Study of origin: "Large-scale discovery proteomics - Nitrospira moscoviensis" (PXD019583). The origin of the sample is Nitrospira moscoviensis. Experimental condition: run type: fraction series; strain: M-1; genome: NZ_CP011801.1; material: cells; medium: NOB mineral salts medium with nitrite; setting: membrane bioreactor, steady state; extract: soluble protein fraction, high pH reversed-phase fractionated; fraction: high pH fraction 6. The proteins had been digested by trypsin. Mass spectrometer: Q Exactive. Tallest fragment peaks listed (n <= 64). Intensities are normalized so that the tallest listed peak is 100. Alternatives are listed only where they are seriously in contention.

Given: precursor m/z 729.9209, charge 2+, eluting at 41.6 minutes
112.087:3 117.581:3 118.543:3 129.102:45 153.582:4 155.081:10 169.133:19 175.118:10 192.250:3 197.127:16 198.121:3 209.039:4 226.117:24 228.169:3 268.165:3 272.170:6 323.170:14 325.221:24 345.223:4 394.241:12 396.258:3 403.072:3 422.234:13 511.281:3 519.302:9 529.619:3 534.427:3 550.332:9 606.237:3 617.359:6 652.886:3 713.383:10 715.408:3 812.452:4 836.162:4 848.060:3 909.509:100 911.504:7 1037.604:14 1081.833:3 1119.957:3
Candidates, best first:
1) PGAPVKPVPAAEAVR - almost certain
Modifications: none
Elemental formula: C66H111N19O18
Calculated mass: 1457.8354 Da
Precursor mass error: -5.6 ppm
Backbone bonds with an ion: 9 of 14
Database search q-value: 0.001
Protein's organism: Nitrospira moscoviensis
Measured neutral mass: 1457.827 Da
Peptide ends: one end was not made by the enzyme
Order taken from the database: P1-G2, P9-E12, A13-V14
Explained peaks:
imm. R-NH3	112.087
b2	155.081
internal PV-CO	169.133
y1	175.118
internal PV	197.127
a3	198.121
b3	226.117
internal VK	228.169
internal APV	268.165
b4	323.170
internal PVK	325.221
y3	345.223
a5	394.241
internal APVK	396.258
b5	422.234
y10²⁺	519.302
b6	550.332
y12²⁺	617.359
y13²⁺	652.886
y7	713.383
y8	812.452
y9	909.509
y10	1037.604